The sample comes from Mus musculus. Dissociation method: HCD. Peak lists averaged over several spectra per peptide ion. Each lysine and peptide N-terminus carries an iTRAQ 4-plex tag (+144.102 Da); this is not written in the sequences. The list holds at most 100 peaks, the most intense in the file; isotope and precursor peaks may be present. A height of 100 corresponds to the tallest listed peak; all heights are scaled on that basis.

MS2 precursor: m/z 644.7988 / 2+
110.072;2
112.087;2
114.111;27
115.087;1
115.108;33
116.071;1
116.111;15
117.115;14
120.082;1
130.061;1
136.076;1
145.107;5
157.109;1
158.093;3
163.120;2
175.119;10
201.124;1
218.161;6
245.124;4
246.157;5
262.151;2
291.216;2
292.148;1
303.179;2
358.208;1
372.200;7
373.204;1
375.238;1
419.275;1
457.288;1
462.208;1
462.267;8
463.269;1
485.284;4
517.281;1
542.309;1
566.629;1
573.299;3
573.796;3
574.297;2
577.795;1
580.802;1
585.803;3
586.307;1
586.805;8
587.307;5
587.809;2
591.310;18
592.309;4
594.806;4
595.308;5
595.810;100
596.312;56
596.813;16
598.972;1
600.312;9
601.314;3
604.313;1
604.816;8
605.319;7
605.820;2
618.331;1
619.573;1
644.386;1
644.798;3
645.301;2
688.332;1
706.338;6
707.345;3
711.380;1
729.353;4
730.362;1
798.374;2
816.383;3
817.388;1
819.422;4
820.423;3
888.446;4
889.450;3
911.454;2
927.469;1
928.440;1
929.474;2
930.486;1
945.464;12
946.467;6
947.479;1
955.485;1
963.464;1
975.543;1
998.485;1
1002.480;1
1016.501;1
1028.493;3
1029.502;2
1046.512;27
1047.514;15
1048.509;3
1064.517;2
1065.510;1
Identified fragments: 175.119: y1 +R | 262.151: y2 +S | 375.238: y3 +L | 462.267: y4 +S | 591.310: y5 +E | 706.338: y6 +D | 819.422: y7 +L | 246.157: b1 +T | 303.179: b2 +G | 157.109: y1-H2O | 158.093: y1-NH3 | 245.124: y2-NH3 | 358.208: y3-NH3 | 573.299: y5-H2O | 688.332: y6-H2O | 888.446: y8-H3PO4 | 945.464: y9-H3PO4 | 372.200: b3-H3PO4 | 485.284: b4-H3PO4 | 600.312: b5-H3PO4 | 729.353: b6-H3PO4 | 816.383: b7-H3PO4 | 929.474: b8-H3PO4 | 1016.501: b9-H3PO4 | 218.161: a1 | 595.810: precursor-H3PO4++ | 644.798: precursor++ | 201.124: int. SL | 112.087: immonium R-NH3 | 145.107: whole tag | 114.111: reporter ion | 115.108: reporter ion | 116.111: reporter ion | 117.115: reporter ion | 373.204: b3-H3PO4 M+1 | 463.269: y4 M+1 | 592.309: y5 M+1 | 596.312: precursor-H3PO4++ M+1 | 596.813: precursor-H3PO4++ M+2 | 601.314: b5-H3PO4 M+1 | 645.301: precursor++ M+1 | 707.345: y6 M+1 | 730.362: b6-H3PO4 M+1 | 817.388: b7-H3PO4 M+1 | 820.423: y7 M+1 | 889.450: y8-H3PO4 M+1 | 930.486: b8-H3PO4 M+1 | 946.467: y9-H3PO4 M+1 | 947.479: y9-H3PO4 M+2
Best match: TGS(ph)LDESLSR
Reliability: 0.99
Modifications: phosphorylation on S3
Calculated mass: 1287.5830 Da
Backbone bonds with an ion: 9 of 9
Residues the ladder does not order: none